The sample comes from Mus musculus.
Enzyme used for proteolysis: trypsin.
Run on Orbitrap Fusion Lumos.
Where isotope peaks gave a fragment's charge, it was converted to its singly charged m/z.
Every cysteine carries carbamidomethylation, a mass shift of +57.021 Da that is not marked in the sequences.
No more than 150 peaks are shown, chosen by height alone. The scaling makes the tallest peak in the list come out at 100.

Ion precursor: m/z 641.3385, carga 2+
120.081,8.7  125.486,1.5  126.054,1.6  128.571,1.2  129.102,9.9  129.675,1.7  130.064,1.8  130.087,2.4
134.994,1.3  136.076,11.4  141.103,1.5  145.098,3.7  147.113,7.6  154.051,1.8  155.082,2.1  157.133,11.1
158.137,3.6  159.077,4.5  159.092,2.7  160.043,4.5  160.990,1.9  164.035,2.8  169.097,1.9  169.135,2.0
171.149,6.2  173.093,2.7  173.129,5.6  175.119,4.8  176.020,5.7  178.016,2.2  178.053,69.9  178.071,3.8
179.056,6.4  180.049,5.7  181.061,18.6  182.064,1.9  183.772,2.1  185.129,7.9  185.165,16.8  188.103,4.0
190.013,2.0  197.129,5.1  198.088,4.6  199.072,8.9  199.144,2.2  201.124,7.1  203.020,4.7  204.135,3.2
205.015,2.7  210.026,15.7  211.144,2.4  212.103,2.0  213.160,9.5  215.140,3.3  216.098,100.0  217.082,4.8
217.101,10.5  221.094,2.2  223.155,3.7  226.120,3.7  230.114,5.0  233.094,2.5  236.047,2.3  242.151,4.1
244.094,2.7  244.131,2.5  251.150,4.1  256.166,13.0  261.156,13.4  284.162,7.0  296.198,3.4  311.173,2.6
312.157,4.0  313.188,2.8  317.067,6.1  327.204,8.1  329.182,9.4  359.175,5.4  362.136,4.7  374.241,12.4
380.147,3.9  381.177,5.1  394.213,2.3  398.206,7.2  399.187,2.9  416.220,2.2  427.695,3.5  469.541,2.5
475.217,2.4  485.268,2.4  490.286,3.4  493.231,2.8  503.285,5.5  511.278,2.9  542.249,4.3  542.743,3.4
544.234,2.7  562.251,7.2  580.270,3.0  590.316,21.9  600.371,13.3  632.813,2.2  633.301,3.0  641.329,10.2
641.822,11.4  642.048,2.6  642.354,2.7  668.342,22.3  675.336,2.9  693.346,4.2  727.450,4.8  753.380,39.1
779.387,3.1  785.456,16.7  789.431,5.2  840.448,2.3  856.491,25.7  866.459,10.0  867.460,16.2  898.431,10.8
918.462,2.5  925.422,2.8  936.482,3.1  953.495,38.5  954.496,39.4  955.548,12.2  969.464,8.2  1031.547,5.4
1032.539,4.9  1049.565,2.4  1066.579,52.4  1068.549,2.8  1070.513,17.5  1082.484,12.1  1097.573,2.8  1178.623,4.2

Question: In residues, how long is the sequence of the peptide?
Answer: Number of residues: 11.

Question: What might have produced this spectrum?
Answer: SQISIYSELNK
Probability correct: 0.99

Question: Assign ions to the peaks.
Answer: y1-18 at 129.102, y1-17 at 130.087, Y immonium at 136.076, y1 at 147.113, a2 at 188.103, b2-18 at 198.088, b2-17 at 199.072, b2 at 216.098, b2 iso1 at 217.101, y2-17 at 244.131, y2 at 261.156, b3-18 at 311.173, b3-17 at 312.157, b3 at 329.182, internal-YSE-18 at 362.136, y3 at 374.241, internal-YSE at 380.147, b4-18 at 398.206, b4-17 at 399.187, y4-18 at 485.268, internal-IYSE at 493.231, y4 at 503.285, y5 at 590.316, b6-17 at 675.336, y6 at 753.380, y7 at 866.459, y8 at 953.495, y8 iso1 at 954.496, y9 at 1066.579

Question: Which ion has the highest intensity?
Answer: Ion b2 is the peak at m/z 216.098: the first 2 residues (SQ), charge 1+.